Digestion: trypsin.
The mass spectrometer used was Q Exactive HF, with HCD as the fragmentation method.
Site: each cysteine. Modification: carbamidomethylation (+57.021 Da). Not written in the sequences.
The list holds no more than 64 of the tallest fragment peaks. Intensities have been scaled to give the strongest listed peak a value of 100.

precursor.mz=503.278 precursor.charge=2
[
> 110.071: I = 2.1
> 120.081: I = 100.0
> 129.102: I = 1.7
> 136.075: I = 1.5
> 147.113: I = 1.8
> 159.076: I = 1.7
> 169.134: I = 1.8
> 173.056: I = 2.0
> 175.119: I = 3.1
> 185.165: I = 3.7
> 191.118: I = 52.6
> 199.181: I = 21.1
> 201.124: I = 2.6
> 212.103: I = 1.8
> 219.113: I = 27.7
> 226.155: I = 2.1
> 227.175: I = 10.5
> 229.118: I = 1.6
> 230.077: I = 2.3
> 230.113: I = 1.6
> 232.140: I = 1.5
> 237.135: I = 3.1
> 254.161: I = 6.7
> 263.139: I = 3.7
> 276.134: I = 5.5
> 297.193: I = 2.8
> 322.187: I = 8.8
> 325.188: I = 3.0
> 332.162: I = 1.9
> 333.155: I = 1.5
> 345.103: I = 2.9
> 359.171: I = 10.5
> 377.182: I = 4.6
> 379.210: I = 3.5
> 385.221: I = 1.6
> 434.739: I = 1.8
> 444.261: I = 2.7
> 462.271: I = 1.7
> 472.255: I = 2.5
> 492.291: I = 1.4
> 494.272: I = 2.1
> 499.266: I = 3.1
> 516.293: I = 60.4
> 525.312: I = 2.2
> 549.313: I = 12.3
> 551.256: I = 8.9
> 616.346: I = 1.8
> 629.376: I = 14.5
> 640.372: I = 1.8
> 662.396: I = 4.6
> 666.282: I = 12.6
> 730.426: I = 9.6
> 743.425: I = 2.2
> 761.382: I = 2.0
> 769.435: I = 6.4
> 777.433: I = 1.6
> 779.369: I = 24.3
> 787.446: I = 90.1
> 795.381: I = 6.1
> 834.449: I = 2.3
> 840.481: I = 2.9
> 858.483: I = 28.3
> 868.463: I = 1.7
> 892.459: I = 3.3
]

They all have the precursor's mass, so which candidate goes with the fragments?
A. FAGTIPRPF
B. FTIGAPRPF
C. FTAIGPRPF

Answer: A

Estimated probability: 99%
Marked peaks: 120.08: imm F, 787.45: y7, 516.29: y4, 191.12: a2, 858.48: y8, 219.11: b2, 629.38: y5, 359.17: b4-H2O, 730.43: y6, 254.16: int. PR, 769.44: y7-H2O, 276.13: b3, 377.18: b4, 263.14: y2, 499.27: y4-NH3, 472.26: b5-H2O, 743.43: b7, 494.27: prec-H2O^2, 212.10: int. AGT-H2O, 159.08: int. GT, 230.11: int. AGT, 385.22: y7-H2O^2